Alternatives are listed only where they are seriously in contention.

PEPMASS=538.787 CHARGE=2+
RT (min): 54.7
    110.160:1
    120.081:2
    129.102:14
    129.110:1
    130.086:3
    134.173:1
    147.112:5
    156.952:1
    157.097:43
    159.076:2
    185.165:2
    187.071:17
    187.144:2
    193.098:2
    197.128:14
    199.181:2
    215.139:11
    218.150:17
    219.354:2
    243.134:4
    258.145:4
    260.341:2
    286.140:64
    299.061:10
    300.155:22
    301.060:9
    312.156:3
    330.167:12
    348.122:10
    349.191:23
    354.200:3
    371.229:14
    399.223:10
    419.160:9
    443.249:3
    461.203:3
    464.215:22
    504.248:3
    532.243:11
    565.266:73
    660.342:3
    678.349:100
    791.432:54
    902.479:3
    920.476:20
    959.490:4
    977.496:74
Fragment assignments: y1 = 147.11, y2 = 218.15, y3 = 349.19, y4 = 464.22, y5 = 565.27, y6 = 678.35, y7 = 791.43, y8 = 920.48, y9 = 977.50, b2 = 157.10, b3 = 286.14, b4 = 399.22, y1-NH3 = 130.09, y6-H2O = 660.34, y9-H2O = 959.49, a2 = 129.10, a3 = 258.15, a4 = 371.23, internal GE-CO = 159.08, internal GE = 187.07, internal IT-CO = 187.14, internal IT-H2O = 197.13, internal IT = 215.14, internal EI = 243.13, internal GEI = 300.16, internal ITD-H2O = 312.16, internal ITD = 330.17, internal TDM = 348.12, internal TDMA = 419.16, internal IITD = 443.25, internal ITDM = 461.20
Call: VGEIITDMAK (99%)
Monoisotopic mass: 1075.5583 Da; Matched intensity: 92%; Protein: Serine/threonine-protein kinase VRK1 (VRK1, Q99986); Organism: Homo sapiens; Observed mass: 1075.559 Da; Residues the ladder does not order: none

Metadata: Sample from Homo sapiens. Method used for fragmentation: HCD.